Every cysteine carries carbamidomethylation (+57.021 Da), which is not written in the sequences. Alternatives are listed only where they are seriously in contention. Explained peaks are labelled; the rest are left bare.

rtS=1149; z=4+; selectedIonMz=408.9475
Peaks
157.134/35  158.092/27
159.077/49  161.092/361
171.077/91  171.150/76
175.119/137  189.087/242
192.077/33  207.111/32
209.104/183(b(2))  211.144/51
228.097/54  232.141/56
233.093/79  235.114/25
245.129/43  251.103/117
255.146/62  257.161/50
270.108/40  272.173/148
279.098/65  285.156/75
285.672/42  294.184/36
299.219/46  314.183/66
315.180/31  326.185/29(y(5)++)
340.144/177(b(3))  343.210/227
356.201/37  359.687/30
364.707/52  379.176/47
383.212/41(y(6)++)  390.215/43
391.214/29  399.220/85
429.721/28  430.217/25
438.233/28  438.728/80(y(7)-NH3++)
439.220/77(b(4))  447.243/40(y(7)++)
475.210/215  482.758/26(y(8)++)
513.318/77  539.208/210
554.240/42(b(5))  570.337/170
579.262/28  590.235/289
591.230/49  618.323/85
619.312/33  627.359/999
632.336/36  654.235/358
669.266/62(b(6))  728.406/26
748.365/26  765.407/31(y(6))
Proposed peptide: AHMVDDAQNNRPHK, 90%
PTMs: none; Molecular formula: C66H105N25O22S; Precursor error: +1.4 ppm; Bonds covered: 8 of 13; Order taken from the database: A1-H2, N10-K14

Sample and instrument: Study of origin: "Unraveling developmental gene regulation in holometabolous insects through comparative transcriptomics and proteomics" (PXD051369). Species sampled: Bombyx mori. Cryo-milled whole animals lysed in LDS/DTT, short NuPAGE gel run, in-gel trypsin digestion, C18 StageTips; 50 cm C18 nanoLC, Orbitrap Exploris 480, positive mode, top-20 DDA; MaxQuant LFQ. Sample conditions: material: whole animal; time: pupa, day 3 post-pupation; stage: pupa. Protein digestion was performed with trypsin. The peptide ions were fragmented by HCD; the mass spectrometer was Orbitrap Exploris 480.